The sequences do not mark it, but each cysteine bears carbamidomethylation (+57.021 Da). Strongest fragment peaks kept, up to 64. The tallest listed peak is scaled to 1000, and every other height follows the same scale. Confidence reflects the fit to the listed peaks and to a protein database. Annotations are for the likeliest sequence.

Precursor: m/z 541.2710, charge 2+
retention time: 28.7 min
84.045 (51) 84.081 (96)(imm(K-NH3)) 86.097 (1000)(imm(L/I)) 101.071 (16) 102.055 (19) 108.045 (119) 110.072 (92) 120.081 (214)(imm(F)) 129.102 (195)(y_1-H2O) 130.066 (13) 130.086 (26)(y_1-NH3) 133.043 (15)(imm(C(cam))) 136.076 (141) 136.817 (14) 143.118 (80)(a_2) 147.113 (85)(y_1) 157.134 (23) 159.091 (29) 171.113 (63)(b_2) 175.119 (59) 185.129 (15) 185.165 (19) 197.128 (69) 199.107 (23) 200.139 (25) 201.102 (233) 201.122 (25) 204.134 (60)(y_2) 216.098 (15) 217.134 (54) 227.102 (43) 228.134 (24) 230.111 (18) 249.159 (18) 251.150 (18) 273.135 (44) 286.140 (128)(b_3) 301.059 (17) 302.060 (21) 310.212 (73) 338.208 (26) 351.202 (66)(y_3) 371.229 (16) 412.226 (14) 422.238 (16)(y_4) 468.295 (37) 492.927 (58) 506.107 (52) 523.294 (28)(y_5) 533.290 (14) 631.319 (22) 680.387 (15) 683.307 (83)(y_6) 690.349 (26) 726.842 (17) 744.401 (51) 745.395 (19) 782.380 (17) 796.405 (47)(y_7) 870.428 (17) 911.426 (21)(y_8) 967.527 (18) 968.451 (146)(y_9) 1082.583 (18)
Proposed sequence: IGDLCTAFGK
Estimated confidence: very high
Calculated mass: 1080.5274 Da; Precursor mass error: +0.1 ppm; Explained intensity: 57%; Bonds covered: 9 of 9; Species: Homo sapiens; Observed mass: 1080.527 Da; Stretches of unproven order: none

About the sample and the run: The analysed material came from Homo sapiens. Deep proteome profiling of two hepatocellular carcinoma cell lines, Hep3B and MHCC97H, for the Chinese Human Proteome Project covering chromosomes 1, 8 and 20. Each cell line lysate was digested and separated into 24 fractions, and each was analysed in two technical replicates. Sample conditions: run type: fraction series; strain: MHCC97H; material: cells; health: hepatocellular carcinoma; method: Q Exactive, data-dependent LC-MS/MS; fraction: fraction 9. Ion dissociation was performed by HCD.